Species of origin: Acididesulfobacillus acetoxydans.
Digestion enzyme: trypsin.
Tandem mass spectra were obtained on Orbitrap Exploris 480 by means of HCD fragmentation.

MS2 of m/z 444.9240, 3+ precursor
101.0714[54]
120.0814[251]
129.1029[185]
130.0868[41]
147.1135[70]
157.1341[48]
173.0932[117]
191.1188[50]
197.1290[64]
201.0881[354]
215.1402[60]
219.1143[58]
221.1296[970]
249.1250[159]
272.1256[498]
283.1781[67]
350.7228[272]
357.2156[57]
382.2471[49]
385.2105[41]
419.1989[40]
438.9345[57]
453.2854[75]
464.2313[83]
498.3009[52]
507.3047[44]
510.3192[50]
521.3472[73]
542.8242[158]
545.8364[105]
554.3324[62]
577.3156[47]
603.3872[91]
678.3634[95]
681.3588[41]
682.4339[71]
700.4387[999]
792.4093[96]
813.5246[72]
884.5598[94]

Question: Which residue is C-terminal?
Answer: K, lysine.

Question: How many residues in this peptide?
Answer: Residues: 13.

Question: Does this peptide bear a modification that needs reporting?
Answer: None to report.

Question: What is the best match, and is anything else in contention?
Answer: TFAEALPGKVATK (confidence 99%)

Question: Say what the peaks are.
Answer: immonium F = 120.0814, y1-18 = 129.1029, y1-17 = 130.0868, y1 = 147.1135, internal AT = 173.0932, internal FA-28 = 191.1188, internal AE = 201.0881, internal FA = 219.1143, a2 = 221.1296, b2 = 249.1250, internal AEA = 272.1256, internal PGK = 283.1781, y7^2 = 350.7228, internal PGKV = 382.2471, internal AEAL = 385.2105, internal PGKVA = 453.2854, y10-18^2 = 498.3009, y10^2 = 507.3047, y11^2 = 542.8242, internal PGKVAT = 554.3324, y6 = 603.3872, y7-18 = 682.4339, y7 = 700.4387, y8 = 813.5246, y9 = 884.5598

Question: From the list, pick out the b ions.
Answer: b2.